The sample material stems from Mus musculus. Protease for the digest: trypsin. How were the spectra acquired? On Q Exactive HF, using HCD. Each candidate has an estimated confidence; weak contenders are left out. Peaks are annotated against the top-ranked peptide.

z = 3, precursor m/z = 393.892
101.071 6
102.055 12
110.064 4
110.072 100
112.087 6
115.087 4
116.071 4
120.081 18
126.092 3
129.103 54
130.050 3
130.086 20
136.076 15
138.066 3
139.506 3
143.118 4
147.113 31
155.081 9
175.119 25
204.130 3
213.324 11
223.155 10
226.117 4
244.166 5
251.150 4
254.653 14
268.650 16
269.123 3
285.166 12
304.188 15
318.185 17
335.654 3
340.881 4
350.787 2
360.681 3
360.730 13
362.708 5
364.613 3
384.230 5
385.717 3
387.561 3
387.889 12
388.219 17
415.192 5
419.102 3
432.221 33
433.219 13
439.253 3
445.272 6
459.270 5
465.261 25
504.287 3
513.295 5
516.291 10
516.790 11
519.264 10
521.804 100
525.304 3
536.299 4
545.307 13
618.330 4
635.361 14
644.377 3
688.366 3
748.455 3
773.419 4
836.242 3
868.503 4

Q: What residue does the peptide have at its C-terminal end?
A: Arginine, i.e. R.

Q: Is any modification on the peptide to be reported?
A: No reportable modification.

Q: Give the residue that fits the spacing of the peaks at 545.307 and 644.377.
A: Here the gap is 99.070, a match for valine (V) with its residue mass of 99.068.

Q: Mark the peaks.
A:
175.12	y1 +R
432.22	y3 +QE
545.31	y4 +I
644.38	y5 +V
773.42	y6 +E
465.26	y7++ +R
521.80	y8++ +I
251.15	b2 +HI
204.13	b3++ +R
536.30	b4 +E
268.65	b4++
635.36	b5 +V
318.19	b5++
748.46	b6 +I
415.19	y3-NH3
513.30	y8-NH3++
519.26	b4-NH3
618.33	b5-NH3
223.16	a2
387.89	precursor-H2O+++
388.22	precursor-NH3+++
101.07	imm Q
102.06	imm E
110.07	imm H
112.09	imm R-NH3

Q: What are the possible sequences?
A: HIREVIQER [99%]

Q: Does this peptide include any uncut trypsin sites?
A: The peptide has 1, after R3.